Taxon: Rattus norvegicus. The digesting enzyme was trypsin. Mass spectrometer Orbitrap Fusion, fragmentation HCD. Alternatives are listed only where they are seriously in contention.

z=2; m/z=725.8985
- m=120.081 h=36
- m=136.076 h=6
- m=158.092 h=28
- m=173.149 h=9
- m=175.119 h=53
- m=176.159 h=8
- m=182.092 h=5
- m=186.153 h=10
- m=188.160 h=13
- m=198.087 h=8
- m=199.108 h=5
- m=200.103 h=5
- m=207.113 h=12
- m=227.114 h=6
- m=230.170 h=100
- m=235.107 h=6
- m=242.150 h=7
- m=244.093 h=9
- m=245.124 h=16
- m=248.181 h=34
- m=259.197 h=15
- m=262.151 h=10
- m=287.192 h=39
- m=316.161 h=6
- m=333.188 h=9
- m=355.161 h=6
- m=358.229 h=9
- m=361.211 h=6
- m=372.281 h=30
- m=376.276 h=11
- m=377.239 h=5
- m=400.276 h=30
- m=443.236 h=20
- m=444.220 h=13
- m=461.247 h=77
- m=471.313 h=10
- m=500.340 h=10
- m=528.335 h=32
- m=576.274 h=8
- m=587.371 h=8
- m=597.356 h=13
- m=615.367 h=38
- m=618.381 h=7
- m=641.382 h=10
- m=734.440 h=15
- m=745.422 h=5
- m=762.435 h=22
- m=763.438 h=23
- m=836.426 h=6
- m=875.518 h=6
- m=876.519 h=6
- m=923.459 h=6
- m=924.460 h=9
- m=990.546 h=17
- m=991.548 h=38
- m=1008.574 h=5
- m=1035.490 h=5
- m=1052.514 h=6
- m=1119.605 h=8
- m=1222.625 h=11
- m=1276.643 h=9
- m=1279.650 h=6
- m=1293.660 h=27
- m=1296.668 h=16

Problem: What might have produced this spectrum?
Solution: [+229.1629]-GLQSFLDQASR
Match confidence: 99%

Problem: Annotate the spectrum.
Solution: 120.08: immonium F; 158.09: y1-NH3; 175.12: y1; 200.10: int QA; 207.11: int SF-CO; 230.17: cleaved tag; 235.11: int SF; 242.15: int LQ; 244.09: int DQ; 245.12: y2-NH3; 259.20: a1; 262.15: y2; 287.19: b1; 316.16: y3-NH3; 333.19: y3; 372.28: a2; 400.28: b2; 443.24: y4-H2O; 444.22: y4-NH3; 461.25: y4; 500.34: a3; 528.34: b3; 576.27: y5; 587.37: a4; 597.36: b4-H2O; 615.37: b4; 734.44: a5; 762.44: b5; 836.43: y7; 875.52: b6; 876.52: b6 13C; 923.46: y8; 990.55: b7

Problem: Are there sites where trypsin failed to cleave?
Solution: Zero.

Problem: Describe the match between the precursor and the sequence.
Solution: Expected m/z 725.8962; deviation +3.1 ppm.

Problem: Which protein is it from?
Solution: Glutamate receptor ionotropic, delta-1 (Grid1, Q62640), residues 177 to 187.

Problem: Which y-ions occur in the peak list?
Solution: y1, y2, y3, y4, y5, y7 and y8.